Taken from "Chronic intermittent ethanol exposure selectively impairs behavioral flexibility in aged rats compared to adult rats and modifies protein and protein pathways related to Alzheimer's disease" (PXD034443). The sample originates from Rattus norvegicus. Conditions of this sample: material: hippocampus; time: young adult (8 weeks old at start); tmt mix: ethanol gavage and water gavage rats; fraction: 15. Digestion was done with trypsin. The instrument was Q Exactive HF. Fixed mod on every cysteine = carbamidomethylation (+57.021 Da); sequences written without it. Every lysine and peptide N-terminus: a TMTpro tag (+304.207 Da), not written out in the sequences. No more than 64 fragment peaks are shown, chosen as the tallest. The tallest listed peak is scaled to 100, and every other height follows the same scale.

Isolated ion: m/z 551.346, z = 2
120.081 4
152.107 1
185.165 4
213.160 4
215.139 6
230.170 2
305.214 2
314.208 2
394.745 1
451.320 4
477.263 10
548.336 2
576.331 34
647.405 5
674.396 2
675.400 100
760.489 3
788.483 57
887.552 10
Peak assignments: 215.139 -> y(2)+ | 314.208 -> y(3)+ | 477.263 -> b(2)+ | 576.331 -> b(3)+ | 675.400 -> b(4)+ | 788.483 -> b(5)+ | 887.552 -> b(6)+ | 548.336 -> a(3)+ | 647.405 -> a(4)+ | 760.489 -> a(5)+ | 185.165 -> int. VL-CO | 213.160 -> int. VL | 305.214 -> intact tag
Putative peptide: GDVVLVVP
Assignment confidence: 0.99
Close rivals: none
Calculated monoisotopic mass: 1100.6766 Da | Backbone bonds with an ion: 5 of 7 | Protein match: Amphiphysin (Amph, O08838) | Position in protein: 634-641 | Species: Rattus norvegicus | Observed mass: 1100.677 Da